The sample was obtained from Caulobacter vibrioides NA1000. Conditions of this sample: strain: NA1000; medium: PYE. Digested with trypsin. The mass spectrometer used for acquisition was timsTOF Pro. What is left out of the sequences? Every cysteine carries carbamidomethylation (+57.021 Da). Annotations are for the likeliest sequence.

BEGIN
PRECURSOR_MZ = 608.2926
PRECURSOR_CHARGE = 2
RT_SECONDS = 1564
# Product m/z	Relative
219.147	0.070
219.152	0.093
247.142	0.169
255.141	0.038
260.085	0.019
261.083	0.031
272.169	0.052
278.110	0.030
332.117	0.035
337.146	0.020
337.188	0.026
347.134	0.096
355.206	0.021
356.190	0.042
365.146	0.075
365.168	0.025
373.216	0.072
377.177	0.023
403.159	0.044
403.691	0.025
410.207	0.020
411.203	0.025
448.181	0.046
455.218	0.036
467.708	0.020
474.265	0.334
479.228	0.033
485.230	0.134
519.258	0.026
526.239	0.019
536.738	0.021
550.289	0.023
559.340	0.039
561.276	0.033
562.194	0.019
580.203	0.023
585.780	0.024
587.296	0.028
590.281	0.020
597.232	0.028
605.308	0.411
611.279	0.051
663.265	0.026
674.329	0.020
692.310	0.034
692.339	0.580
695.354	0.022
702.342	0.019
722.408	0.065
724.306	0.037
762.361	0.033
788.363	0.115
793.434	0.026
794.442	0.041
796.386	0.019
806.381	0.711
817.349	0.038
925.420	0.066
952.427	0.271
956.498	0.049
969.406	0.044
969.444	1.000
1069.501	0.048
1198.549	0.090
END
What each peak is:
219.147	a2
247.142	b2
255.141	y2-NH3
272.169	y2
278.110	internal YN
347.134	internal YNS-H2O
355.206	y3-H2O
356.190	y3-NH3
365.146	internal YNS
373.216	y3
403.691	y7²⁺
410.207	b3
474.265	y4
485.230	y8²⁺
526.239	y9-NH3²⁺
587.296	y5-H2O
605.308	y5
611.279	b5
674.329	y6-H2O
692.339	y6
724.306	b6-H2O
788.363	y7-H2O
806.381	y7
952.427	y8-NH3
969.444	y8
Peptide: FVYNSMTTPR
Confidence in the match: very high
Alternatives: n/a
Modifications: none | Molecular formula: C54H82N14O16S | Monoisotopic mass: 1214.5754 Da | Precursor error: -3.9 ppm | Cleavages seen: 7 of 9 | Residues whose order the peaks leave open: F1-V2, P9-R10